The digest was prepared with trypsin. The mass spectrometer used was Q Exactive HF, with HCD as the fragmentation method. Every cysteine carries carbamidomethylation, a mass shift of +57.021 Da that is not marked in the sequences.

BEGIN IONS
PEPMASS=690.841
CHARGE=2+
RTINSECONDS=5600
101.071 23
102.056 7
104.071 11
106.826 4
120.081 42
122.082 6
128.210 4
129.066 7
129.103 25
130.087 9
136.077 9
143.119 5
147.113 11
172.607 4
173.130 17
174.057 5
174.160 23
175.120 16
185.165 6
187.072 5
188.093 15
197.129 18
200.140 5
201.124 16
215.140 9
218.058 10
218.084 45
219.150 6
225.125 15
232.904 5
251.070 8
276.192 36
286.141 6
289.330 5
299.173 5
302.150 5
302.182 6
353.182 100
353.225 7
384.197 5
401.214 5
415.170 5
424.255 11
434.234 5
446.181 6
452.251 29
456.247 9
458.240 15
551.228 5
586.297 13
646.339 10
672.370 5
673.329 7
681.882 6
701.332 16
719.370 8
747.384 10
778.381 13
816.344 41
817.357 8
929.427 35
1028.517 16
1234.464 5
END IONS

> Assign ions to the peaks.
175.120  y1
401.214  y3
458.240  y4
586.297  y5
701.332  y6
816.344  y7
929.427  y8
1028.517  y9
225.125  b2
353.182  b3
452.251  b4
434.234  b4-H2O
197.129  a2
424.255  a4
456.247  int QVLD
101.071  imm(Q)
102.056  imm(E)

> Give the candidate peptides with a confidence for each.
[-17.0265]-QLQVLDDQGPER, high

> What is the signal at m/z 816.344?
mz=816.344; ion=y7; description=the last 7 residues (DDQGPER), charge 1+

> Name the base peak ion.
m/z 353.182 is labelled b3, which refers to the first 3 residues (QLQ), charge 1+.

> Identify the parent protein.
Msx2-interacting protein (SPEN, Q96T58), residues 1115 to 1126.

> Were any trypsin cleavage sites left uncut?
None were missed.